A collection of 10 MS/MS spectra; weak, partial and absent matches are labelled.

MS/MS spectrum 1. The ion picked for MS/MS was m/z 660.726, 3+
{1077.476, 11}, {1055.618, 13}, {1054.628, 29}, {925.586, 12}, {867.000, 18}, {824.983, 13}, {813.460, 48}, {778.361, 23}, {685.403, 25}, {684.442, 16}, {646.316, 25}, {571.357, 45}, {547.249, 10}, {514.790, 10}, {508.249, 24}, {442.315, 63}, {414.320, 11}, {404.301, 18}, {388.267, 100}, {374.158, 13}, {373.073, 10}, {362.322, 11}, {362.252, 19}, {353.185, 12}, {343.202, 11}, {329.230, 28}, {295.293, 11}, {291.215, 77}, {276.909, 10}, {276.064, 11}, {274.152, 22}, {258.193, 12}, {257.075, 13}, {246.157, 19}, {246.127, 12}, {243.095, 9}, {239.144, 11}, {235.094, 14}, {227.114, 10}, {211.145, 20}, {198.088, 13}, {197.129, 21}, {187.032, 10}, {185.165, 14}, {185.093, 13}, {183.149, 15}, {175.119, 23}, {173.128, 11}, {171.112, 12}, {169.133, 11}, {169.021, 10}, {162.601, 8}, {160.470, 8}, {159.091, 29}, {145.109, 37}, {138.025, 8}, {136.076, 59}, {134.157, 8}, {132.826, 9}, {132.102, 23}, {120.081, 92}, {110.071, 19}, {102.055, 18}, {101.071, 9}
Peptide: [iTRAQ4plex]-IALENQLEQLRPVTVL
Confidence: 99%
Chemical formula: C86[13C]3H154N23[15N]O26
Cleavages seen: 11 of 15
Neutral mass: 1979.156 Da
Peak assignments: b3 at 442.32, b6 at 813.46, b4 at 571.36, tag ion at 145.11, y9 at 1054.63, b2 at 329.23, b5 at 685.40, y1 at 132.10, imm(E) at 102.06, b14-NH3++ at 867.00, y6 at 684.44, b13++ at 824.98, b1 at 258.19, y8 at 925.59, a3 at 414.32, imm(Q) at 101.07

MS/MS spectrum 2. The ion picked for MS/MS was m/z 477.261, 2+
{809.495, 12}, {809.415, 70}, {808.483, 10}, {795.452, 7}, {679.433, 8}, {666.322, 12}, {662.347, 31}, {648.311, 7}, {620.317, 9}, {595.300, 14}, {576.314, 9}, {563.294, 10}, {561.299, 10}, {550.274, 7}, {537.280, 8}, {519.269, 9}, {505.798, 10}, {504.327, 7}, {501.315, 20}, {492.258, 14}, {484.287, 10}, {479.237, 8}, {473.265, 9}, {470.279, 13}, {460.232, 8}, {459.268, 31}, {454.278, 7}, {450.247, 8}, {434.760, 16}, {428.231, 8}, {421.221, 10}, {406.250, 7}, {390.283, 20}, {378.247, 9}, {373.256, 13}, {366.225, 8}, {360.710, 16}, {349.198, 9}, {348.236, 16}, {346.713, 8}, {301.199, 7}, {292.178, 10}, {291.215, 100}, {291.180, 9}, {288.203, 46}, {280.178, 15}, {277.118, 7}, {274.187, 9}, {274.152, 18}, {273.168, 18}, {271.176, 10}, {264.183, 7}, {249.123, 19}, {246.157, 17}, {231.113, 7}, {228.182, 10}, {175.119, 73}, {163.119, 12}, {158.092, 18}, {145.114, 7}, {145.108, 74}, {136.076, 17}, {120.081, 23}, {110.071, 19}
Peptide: [iTRAQ4plex]-FTGSEIR
Confidence: 99%
Chemical formula: C39[13C]3H68N11[15N]O13
Cleavages seen: 6 of 6
Neutral mass: 952.507 Da
Peak assignments: tag ion at 145.11, y1 at 175.12, y2 at 288.20, y6 at 662.35, imm(F) at 120.08, y1-NH3 at 158.09, b5 at 666.32, y5 at 561.30, b1 at 292.18, y2-NH3 at 271.18, b4-H2O at 519.27, b4 at 537.28, b3 at 450.25, b5-H2O at 648.31, a1 at 264.18

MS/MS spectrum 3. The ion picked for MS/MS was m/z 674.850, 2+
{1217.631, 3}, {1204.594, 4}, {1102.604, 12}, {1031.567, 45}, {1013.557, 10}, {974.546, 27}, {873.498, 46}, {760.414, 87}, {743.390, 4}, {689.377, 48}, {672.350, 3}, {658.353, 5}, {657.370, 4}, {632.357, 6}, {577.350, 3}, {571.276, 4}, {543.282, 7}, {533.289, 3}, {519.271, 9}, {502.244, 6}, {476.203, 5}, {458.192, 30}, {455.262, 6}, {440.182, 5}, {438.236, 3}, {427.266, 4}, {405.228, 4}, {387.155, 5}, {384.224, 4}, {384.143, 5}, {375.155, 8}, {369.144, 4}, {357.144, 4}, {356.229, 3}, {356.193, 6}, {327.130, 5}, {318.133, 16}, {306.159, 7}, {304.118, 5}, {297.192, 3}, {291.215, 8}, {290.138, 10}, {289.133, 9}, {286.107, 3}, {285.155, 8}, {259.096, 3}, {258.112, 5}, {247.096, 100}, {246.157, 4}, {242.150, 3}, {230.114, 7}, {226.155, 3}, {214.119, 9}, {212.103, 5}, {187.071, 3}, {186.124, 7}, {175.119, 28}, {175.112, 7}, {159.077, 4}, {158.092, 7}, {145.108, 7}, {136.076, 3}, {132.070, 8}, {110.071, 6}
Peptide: [iTRAQ4plex]-DDGQALMVLSR
Confidence: 50%
Alternatives: other (confidence 50%)
Neutral mass: 1347.685 Da
Peak assignments: y1 at 175.12, y9 at 974.55, tag ion at 145.11, y1-NH3 at 158.09

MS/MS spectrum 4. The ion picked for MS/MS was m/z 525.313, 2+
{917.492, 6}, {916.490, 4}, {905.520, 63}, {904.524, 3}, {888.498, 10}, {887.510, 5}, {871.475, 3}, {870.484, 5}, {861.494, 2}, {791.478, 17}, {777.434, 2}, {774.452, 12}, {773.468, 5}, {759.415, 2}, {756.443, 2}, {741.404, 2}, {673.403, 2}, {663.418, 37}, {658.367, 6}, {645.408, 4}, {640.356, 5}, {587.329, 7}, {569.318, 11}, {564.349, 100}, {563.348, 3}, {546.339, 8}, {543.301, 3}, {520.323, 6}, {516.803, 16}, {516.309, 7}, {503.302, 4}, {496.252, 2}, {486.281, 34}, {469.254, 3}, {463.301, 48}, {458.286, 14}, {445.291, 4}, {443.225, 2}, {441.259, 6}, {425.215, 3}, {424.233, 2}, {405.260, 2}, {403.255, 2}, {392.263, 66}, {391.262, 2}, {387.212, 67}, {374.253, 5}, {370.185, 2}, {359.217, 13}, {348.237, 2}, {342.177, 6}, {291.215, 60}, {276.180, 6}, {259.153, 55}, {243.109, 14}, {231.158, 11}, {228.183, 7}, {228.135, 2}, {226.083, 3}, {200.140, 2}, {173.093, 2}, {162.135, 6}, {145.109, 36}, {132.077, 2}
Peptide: [iTRAQ4plex]-NQVTATK[iTRAQ4plex]
Confidence: 99%
Chemical formula: C39[13C]6H80N12[15N]2O14
Cleavages seen: 6 of 6
Neutral mass: 1048.611 Da
Peak assignments: y4 at 564.35, b2 at 387.21, y2 at 392.26, y1 at 291.22, b1 at 259.15, y3 at 463.30, y5 at 663.42, tag ion at 145.11, b3 at 486.28, y6 at 791.48, parent-NH3++ at 516.80, a3 at 458.29, a2 at 359.22, y6-NH3 at 774.45, b4-H2O at 569.32, a1 at 231.16, y4-H2O at 546.34, b4 at 587.33, parent-H2O++ at 516.31, b5 at 658.37, b5-H2O at 640.36, y6-H2O at 773.47, y2-H2O at 374.25, y5-H2O at 645.41, y3-H2O at 445.29, b3-NH3 at 469.25, int QV-CO at 200.14, b6-H2O at 741.40, int QV at 228.14, b2-NH3 at 370.19, b6 at 759.42, int TA at 173.09

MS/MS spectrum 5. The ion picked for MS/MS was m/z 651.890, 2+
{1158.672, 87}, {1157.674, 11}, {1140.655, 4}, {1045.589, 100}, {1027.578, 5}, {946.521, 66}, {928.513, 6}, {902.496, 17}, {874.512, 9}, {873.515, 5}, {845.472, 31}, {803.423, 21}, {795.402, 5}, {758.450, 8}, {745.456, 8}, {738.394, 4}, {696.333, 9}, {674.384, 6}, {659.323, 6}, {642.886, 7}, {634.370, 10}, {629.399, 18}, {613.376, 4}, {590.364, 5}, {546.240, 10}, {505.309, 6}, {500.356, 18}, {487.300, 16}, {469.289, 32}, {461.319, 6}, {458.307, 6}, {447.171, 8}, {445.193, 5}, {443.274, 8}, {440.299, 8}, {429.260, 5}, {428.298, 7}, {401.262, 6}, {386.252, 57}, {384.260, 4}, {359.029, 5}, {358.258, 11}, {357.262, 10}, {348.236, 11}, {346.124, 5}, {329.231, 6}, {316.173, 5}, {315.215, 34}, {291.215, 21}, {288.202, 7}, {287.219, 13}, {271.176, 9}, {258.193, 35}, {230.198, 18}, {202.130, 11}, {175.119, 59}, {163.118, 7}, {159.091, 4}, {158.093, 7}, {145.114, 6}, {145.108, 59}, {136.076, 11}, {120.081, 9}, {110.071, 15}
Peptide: [iTRAQ4plex]-IVTSEEVIIR
Confidence: 99%
Chemical formula: C55[13C]3H103N14[15N]O18
Cleavages seen: 8 of 9
Neutral mass: 1301.765 Da
Peak assignments: y9 at 1045.59, y8 at 946.52, tag ion at 145.11, y1 at 175.12, b1 at 258.19, y7 at 845.47, b6 at 803.42, y4 at 500.36, a1 at 230.20, y5 at 629.40, b7 at 902.50, b2 at 357.26, y2-NH3 at 271.18, b3-H2O at 440.30, int TSEE at 447.17, y1-NH3 at 158.09, y2 at 288.20, parent-H2O++ at 642.89, b5 at 674.38, y8-H2O at 928.51, b3 at 458.31, int SEEV at 445.19, y9-H2O at 1027.58, int SEE at 346.12, y3-NH3 at 384.26

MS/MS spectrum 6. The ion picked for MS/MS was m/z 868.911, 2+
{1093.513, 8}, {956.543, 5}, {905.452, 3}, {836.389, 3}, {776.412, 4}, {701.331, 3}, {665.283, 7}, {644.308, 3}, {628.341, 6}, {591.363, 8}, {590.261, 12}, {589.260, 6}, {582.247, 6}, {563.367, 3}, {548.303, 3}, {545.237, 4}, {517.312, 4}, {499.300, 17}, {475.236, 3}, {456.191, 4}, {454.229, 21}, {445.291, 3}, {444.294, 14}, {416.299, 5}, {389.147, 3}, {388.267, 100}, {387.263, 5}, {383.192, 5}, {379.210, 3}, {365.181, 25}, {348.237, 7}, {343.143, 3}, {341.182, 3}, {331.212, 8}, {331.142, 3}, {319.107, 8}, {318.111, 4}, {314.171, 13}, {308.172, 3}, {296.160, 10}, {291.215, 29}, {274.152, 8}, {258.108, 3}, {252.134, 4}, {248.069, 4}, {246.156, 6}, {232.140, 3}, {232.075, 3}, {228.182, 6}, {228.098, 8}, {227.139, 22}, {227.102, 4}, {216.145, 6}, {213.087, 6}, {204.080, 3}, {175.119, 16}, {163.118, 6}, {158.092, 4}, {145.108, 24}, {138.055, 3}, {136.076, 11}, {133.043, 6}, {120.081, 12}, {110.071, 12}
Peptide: [Acetyl]-AISC[Carbamidomethyl]AVGMEMQEPK[iTRAQ4plex]
Confidence: 99%
Chemical formula: C69[13C]3H121N18[15N]O24S3
Cleavages seen: 10 of 13
Neutral mass: 1735.807 Da
Peak assignments: y2 at 388.27, y1 at 291.22, tag ion at 145.11, b2 at 227.14, y3-H2O at 499.30, b3 at 314.17, b3-H2O at 296.16, y8 at 1093.51, int SC[Carbamidomethyl]A at 319.11, y4-NH3 at 628.34, imm(C(cam)) at 133.04, int GME at 318.11, y3 at 517.31, y5 at 776.41, b4-H2O at 456.19, int SC[Carbamidomethyl] at 248.07, int EP at 227.10, b5 at 545.24, y6 at 905.45, b7 at 701.33, int EMQ at 389.15, int C[Carbamidomethyl]AV at 331.14, int C[Carbamidomethyl]A-CO at 204.08, b6 at 644.31, int C[Carbamidomethyl]A at 232.08, int QE at 258.11

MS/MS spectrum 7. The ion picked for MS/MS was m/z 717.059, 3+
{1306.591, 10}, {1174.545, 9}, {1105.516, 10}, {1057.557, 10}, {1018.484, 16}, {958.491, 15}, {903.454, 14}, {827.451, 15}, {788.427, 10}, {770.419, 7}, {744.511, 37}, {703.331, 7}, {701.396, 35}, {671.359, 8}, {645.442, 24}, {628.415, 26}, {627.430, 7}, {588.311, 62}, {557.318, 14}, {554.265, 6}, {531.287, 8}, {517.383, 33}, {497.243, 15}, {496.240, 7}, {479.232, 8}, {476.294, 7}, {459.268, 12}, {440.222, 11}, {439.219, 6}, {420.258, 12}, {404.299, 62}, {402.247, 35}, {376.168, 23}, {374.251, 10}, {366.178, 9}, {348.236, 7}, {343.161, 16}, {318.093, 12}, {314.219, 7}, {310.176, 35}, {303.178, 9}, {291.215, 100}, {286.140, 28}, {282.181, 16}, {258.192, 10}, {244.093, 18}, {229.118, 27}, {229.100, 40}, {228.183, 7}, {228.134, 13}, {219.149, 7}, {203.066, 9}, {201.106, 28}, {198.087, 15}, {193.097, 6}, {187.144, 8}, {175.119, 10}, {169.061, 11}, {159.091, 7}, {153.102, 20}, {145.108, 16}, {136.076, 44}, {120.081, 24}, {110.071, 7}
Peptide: [iTRAQ4plex]-SAVGELSDDSSNVVQLIK[iTRAQ4plex]
Confidence: 99%
Chemical formula: C86[13C]6H157N23[15N]2O33
Cleavages seen: 15 of 17
Neutral mass: 2148.155 Da
Peak assignments: y1 at 291.22, y2 at 404.30, b5 at 588.31, y5 at 744.51, b6 at 701.40, b3 at 402.25, y3 at 517.38, int VGE at 286.14, y4-NH3 at 628.42, y4 at 645.44, tag ion at 145.11, b9 at 1018.48, b8 at 903.45, int VQ at 228.13, int SDD at 318.09, b4 at 459.27, a3 at 374.25, b7 at 788.43, b12 at 1306.59, b10 at 1105.52, int SD at 203.07, b2 at 303.18, b11-H2O at 1174.55, b7-H2O at 770.42, y4-H2O at 627.43

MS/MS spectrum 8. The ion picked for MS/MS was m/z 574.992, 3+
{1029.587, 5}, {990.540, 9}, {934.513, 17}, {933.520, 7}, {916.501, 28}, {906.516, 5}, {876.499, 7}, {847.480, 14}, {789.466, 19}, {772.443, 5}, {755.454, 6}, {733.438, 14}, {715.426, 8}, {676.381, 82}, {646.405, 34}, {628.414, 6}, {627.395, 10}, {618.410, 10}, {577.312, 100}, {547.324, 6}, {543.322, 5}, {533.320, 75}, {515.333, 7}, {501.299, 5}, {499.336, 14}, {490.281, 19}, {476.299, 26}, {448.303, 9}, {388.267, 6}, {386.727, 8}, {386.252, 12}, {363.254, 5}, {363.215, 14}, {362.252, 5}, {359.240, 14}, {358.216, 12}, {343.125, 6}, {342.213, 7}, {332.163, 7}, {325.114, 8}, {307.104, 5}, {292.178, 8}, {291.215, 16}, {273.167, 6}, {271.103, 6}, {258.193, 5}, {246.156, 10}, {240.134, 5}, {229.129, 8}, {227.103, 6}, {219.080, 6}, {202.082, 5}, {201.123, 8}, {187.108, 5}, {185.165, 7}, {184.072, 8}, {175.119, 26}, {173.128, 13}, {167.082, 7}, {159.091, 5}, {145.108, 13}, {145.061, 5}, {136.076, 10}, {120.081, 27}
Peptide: [iTRAQ4plex]-FALGLSGGSLVSMLAR
Confidence: 99%
Chemical formula: C74[13C]3H131N20[15N]O21S
Cleavages seen: 15 of 15
Neutral mass: 1721.954 Da
Peak assignments: y5 at 577.31, y6 at 676.38, b4 at 533.32, b5 at 646.41, b9-H2O at 916.50, imm(F) at 120.08, b3 at 476.30, y1 at 175.12, y7 at 789.47, y4 at 490.28, b9 at 934.51, b8 at 847.48, y3 at 359.24, b2 at 363.22, b6 at 733.44, tag ion at 145.11, int LS-CO at 173.13, a5 at 618.41, y2 at 246.16, a3 at 448.30, y10 at 990.54, y7-NH3++ at 386.73, y2-NH3 at 229.13, int LS at 201.12, b1 at 292.18, b6-H2O at 715.43, int SGG-H2O at 184.07, y3-NH3 at 342.21, y8 at 876.50, y9 at 933.52, int SML at 332.16, int SM at 219.08, int VS at 187.11, b10-H2O at 1029.59, b7-H2O at 772.44, int SGG at 202.08, int SG at 145.06, a9 at 906.52

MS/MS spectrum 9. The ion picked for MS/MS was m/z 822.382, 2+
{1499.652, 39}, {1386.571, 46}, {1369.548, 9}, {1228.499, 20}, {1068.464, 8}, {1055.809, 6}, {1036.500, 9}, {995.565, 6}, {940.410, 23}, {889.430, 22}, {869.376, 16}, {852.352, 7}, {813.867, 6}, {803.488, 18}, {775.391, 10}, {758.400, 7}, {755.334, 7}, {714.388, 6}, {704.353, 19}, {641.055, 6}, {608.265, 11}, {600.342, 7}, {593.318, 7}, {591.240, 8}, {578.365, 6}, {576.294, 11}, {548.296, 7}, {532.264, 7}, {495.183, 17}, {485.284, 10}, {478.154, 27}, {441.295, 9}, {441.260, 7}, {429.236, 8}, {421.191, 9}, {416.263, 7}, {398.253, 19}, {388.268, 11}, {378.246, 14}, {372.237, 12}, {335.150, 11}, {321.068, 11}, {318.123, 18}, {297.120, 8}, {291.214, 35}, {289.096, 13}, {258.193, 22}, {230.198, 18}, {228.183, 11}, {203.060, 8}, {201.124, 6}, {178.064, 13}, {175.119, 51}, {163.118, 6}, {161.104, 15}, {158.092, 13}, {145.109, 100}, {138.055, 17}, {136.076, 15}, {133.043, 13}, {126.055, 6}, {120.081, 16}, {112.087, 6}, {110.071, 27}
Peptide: [iTRAQ4plex]-IGTC[Carbamidomethyl]QANFLC[Carbamidomethyl]C[Carbamidomethyl]R
Confidence: 99%
Chemical formula: C64[13C]3H110N21[15N]O20S3
Cleavages seen: 10 of 11
Neutral mass: 1642.749 Da
Peak assignments: tag ion at 145.11, y1 at 175.12, y11 at 1386.57, y3-NH3 at 478.15, y7 at 940.41, b1 at 258.19, b7 at 889.43, y9 at 1228.50, b3-H2O at 398.25, b5 at 704.35, a1 at 230.20, y2-NH3 at 318.12, y3 at 495.18, imm(F) at 120.08, y6 at 869.38, imm(C(cam)) at 133.04, y1-NH3 at 158.09, int C[Carbamidomethyl]Q at 289.10, b4 at 576.29, y2 at 335.15, int C[Carbamidomethyl]C[Carbamidomethyl] at 321.07, a3 at 388.27, y4 at 608.27, b6 at 775.39, b8 at 1036.50, int FLC[Carbamidomethyl] at 421.19, y11-NH3 at 1369.55, y4-NH3 at 591.24, y8 at 1068.46, y5 at 755.33, b3 at 416.26, a4 at 548.30, y6-NH3 at 852.35, parent-NH3++ at 813.87, imm(R-NH3) at 112.09

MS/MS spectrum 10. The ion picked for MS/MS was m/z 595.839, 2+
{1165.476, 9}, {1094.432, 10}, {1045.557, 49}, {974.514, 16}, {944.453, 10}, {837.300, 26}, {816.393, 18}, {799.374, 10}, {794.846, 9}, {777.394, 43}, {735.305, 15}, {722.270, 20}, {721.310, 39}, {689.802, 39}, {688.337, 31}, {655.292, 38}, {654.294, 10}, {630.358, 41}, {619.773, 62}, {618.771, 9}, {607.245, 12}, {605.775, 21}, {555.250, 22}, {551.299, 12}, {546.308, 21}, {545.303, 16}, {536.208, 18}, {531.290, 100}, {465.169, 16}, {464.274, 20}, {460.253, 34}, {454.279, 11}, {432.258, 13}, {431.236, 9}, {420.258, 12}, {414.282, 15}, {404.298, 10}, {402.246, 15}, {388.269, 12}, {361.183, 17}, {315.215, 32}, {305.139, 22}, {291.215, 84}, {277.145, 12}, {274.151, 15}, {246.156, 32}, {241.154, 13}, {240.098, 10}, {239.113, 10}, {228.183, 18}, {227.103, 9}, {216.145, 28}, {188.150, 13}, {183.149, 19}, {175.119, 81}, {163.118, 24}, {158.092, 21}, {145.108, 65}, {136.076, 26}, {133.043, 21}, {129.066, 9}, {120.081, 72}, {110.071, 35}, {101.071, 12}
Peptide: [iTRAQ4plex]-AVVPEMEK[iTRAQ4plex]
Confidence: 98%
Chemical formula: C47[13C]6H91N11[15N]2O15S
Cleavages seen: 6 of 7
Neutral mass: 1189.663 Da
Peak assignments: y1 at 291.22, tag ion at 145.11, y5 at 777.39, b2 at 315.22, b1 at 216.15, y2-H2O at 402.25, b3 at 414.28, a1 at 188.15, y3 at 551.30, y2 at 420.26

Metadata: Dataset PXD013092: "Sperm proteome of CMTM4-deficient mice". The sample comes from Mus musculus. Experimental condition: material: sperm; itraq mix: Cmtm4 knockout and wild type. Enzyme: trypsin. What were the spectra measured on? Q Exactive.